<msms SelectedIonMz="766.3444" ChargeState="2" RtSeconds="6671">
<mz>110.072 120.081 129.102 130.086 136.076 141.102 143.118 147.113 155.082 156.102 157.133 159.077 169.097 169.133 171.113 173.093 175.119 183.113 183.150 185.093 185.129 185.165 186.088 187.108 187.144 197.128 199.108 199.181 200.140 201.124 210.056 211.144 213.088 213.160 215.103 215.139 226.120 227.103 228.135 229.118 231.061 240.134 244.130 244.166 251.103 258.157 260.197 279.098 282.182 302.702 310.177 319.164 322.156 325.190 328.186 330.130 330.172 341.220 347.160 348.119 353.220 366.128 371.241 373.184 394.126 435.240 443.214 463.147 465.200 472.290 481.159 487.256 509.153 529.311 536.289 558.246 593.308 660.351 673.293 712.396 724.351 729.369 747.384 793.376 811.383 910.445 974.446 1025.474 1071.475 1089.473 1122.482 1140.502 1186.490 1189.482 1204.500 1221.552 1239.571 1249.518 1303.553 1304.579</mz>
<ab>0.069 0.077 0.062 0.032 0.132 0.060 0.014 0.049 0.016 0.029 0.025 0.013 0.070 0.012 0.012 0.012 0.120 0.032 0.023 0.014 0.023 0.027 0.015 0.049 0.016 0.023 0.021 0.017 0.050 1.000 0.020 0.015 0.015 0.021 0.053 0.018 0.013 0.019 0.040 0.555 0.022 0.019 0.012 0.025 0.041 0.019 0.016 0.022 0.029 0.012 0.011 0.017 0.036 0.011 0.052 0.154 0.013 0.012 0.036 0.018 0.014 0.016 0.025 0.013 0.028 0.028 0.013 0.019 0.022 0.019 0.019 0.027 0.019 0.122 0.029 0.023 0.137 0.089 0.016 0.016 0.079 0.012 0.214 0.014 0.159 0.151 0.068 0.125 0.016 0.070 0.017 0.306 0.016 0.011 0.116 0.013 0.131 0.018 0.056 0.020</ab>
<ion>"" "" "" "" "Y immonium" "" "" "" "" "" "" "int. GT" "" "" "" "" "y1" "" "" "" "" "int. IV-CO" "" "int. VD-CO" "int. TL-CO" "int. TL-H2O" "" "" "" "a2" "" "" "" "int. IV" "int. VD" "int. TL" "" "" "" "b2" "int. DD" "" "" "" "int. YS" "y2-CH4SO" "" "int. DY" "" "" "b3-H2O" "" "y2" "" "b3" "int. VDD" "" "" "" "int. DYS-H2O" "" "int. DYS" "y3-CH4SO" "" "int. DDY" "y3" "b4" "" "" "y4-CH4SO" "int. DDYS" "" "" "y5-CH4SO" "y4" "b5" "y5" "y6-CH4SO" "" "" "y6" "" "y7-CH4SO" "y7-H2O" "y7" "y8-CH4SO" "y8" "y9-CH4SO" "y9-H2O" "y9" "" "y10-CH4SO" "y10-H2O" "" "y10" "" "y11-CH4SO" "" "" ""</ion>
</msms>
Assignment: DIVDDYSMGTLM[Oxidation]R
Match confidence: confident
Competing matches: none
Mods: oxidation on M12
Share of listed intensity explained: 77%
Backbone bonds with an ion: 11 of 12
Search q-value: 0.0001
Protein match: Polysaccharide biosynthesis domain-containing protein (CELE_Y54E5A.5, Q9XWK2)
Position in protein: 91-103
Species: Caenorhabditis elegans

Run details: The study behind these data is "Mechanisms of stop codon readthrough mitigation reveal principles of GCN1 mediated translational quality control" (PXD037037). Species listed for the study: Caenorhabditis elegans and Homo sapiens. Protease: trypsin. The instrument in this experiment was Q Exactive HF; ions were fragmented by HCD.